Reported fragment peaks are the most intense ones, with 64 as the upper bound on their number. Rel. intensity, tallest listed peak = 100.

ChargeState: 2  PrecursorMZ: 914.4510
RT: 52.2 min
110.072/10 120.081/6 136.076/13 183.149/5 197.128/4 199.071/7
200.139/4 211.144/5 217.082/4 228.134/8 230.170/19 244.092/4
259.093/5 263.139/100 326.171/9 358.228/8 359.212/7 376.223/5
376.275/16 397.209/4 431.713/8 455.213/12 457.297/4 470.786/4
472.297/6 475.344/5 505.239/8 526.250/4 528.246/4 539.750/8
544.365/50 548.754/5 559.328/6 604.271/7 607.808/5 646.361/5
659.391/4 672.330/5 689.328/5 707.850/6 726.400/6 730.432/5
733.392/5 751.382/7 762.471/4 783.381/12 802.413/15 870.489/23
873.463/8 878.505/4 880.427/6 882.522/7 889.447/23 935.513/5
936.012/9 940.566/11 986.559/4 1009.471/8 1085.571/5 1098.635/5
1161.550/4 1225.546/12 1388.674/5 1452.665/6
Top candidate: [TMT6plex]-ELSSSM[Oxidation]ESEINLPF - 0.99
Modified residues: a TMT 6/10/11-plex tag on the N-terminus and oxidation on M6
Molecular formula: C76[13C]4H127N16[15N]O29S
Theoretical neutral mass: 1826.8811 Da
Precursor mass error: +3.5 ppm
Bonds covered: 10 of 13
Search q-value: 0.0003
Peptide ends: one end was not made by the enzyme
Interpreted peaks:
* 263.139 = y_2
* 376.223 = y_3
* 359.212 = b_1
* 472.297 = b_2
* 559.328 = b_3
* 646.361 = b_4
* 733.392 = b_5
* 880.427 = b_6
* 1009.471 = b_7
* 1225.546 = b_9
* 1452.665 = b_11
* 1161.550 = b_9-CH4SO
* 1388.674 = b_11-CH4SO
* 120.081 = Imm-F
* 230.170 = whole tag

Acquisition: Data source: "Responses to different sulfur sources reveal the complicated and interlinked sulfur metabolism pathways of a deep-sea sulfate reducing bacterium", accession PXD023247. The material is from Oceanidesulfovibrio marinus. Recorded for this sample: run type: fraction series; strain: CS1; material: cells. Peptides were produced with trypsin as the protease. The measurements used Q Exactive Plus as the mass spectrometer and HCD for fragmentation.